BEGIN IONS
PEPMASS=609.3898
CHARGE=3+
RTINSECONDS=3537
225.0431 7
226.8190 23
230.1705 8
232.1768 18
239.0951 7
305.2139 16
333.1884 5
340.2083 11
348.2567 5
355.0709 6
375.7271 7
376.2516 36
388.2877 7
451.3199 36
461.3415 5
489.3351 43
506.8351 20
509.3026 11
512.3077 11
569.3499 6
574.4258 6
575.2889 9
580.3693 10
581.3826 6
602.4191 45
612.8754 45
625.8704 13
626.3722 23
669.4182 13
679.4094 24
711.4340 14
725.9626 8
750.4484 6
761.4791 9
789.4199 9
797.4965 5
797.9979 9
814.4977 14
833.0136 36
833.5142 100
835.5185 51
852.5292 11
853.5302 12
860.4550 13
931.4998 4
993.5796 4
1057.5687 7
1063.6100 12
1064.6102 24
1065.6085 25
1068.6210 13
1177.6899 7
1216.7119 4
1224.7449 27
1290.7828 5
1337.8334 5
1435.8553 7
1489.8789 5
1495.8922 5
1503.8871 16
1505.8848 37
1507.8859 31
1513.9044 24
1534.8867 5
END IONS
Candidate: (+304.21)-ALLPDK(+304.21)EK(+304.21)
Estimated confidence: confident, 99%
Close rivals: -
PTMs: a TMTpro tag on the N-terminus, a TMTpro tag on K6 and a TMTpro tag on K8 | Molecular formula: C65[13C]21H147N13[15N]6O22 | Mass error: -1.0 ppm | Intensity explained: 31%
Annotation: 451.32 [y1], 506.84 [y3 2+], 1224.74 [y5], 612.88 [y5 2+], 1337.83 [y6], 669.42 [y6 2+], 725.96 [y7 2+], 376.25 [b1], 489.34 [b2], 602.42 [b3], 814.50 [b5], 348.26 [a1], 461.34 [a2], 574.43 [a3], 305.21 [intact tag]

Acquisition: The enzyme used for digestion was trypsin. Analysis was carried out on Orbitrap Fusion Lumos.